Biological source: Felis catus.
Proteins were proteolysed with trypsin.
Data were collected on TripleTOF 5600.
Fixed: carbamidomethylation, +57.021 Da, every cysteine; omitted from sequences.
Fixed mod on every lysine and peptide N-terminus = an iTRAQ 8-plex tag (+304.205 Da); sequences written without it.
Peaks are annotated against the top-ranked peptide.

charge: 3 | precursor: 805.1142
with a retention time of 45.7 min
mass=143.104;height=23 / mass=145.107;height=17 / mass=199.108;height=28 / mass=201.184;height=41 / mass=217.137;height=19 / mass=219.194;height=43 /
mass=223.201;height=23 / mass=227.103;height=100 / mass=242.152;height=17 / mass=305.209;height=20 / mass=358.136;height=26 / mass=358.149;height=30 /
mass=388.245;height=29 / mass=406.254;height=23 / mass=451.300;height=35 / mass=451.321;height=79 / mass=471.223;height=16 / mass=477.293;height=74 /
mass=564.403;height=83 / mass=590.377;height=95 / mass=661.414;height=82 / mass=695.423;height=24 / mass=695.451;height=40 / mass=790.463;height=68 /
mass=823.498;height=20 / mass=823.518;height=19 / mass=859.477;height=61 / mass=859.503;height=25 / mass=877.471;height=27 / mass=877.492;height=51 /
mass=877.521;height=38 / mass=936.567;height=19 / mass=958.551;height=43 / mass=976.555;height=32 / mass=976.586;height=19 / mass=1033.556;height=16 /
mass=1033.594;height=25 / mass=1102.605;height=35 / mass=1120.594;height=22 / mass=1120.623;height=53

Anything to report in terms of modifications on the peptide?
Modifications to report: none.

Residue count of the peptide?
It contains 17 residues.

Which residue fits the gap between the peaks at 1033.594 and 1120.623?
The residue mass of serine (S) is 87.032, which matches the gap of 87.029.

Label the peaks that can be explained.
199.11	PE-CO internal
227.10	PE internal
305.21	tag ion
406.25	b1
451.32	y1
471.22	PEML internal
477.29	b2
564.40	y2
590.38	b3
661.41	b4
695.45	y3
790.46	b5
823.50	y4
859.48	b6-H2O
877.49	b6
936.57	y5
958.55	b7-H2O
976.56	b7
1033.59	b8
1102.61	b9-H2O
1120.62	b9

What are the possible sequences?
{"TALAESVGSPEMLQMLK": "99%"}

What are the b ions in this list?
b1, b2, b3, b4, b5, b6, b7, b8 and b9.

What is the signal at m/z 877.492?
m/z 877.492 = b6; the first 6 residues (TALAES), charge 1+.